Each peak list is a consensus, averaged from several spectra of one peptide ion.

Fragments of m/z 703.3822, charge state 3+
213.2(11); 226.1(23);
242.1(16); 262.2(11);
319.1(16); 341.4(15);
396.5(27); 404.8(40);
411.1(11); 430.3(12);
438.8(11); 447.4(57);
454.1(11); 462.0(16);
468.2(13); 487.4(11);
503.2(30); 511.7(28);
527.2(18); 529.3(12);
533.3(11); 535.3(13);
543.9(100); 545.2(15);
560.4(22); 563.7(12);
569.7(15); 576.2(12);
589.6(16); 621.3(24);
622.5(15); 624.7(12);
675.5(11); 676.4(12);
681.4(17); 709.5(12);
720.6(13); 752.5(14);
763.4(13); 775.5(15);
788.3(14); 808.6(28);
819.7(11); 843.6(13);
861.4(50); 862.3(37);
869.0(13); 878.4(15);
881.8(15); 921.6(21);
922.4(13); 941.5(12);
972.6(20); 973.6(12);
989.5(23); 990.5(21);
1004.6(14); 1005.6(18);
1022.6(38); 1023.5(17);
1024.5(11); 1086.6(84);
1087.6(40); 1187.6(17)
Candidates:
- KLVMAHAGITPQWDLQTAK (prob. 0.99)
Modified residues: none
Chemical formula: C95H154N26O26S
Share of listed intensity explained: 46%
Bonds covered: 9 of 18
Fragment assignments:
| m/z | ion |
|---|---|
| 543.9 | y9^2 |
| 1086.6 | y9 |
| 447.4 | y4 |
| 861.4 | y7 |
| 404.8 | b8^2 |
| 1087.6 | y9 13C |
| 1022.6 | b10 |
| 808.6 | b8 |
| 989.5 | y8 |
| 560.4 | y5 or b11^2 |
| 921.6 | b9 |
| 1023.5 | b10 13C |
| 1187.6 | y10 |
| 242.1 | b2 |
| 319.1 | y3 |
| 1004.6 | b10-H2O |
| 922.4 | b9 13C |
| 675.5 | y6 |

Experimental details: Material from Escherichia coli was analysed. Peptide fragmentation: HCD. MS2 resolution: low (0.5 m/z tolerance).